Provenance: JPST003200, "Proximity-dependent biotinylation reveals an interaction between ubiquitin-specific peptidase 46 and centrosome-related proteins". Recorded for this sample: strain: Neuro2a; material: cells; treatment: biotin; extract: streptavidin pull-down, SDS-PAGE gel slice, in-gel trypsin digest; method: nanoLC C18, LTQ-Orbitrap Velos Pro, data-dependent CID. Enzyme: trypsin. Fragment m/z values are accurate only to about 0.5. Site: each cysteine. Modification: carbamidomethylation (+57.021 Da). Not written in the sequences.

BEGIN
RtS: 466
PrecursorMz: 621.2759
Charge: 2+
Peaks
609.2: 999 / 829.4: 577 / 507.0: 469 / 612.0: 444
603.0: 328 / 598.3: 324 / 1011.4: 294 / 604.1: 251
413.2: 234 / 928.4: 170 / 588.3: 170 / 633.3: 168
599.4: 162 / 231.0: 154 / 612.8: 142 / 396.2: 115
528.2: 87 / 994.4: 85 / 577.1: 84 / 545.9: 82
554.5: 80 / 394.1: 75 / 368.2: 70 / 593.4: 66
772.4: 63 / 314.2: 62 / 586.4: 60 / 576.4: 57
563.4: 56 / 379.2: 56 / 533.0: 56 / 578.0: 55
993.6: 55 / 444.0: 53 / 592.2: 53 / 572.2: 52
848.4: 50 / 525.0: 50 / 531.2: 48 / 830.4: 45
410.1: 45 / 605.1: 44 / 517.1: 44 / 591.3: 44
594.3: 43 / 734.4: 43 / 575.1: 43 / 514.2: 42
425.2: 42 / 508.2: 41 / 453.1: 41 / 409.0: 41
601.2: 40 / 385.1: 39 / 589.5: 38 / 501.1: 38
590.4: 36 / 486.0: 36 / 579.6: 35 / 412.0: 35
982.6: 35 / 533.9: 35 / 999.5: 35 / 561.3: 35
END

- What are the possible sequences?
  {"GANAVGYTNYPD": "99%"}

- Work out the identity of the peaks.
  y5 609.2
y7 829.4
p-H2O²⁺ 612.0
b10 1011.4
b5 413.2
y8 928.4
b7 633.3
y2 231.0
b5-NH3 396.2
b10-NH3 994.4
y3 394.1
y6 772.4
b4 314.2
y5-NH3 592.2
b9 848.4
y5-H2O 591.3
b8 734.4
y4 508.2
b6-NH3 453.1
a5 385.1
y9 999.5

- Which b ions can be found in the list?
  b4, b5, b7, b8, b9 and b10.

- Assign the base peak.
  The peak at m/z 609.2 is the ion y5, which here means the last 5 residues (TNYPD), charge 1+.

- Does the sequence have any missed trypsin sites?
  There are none.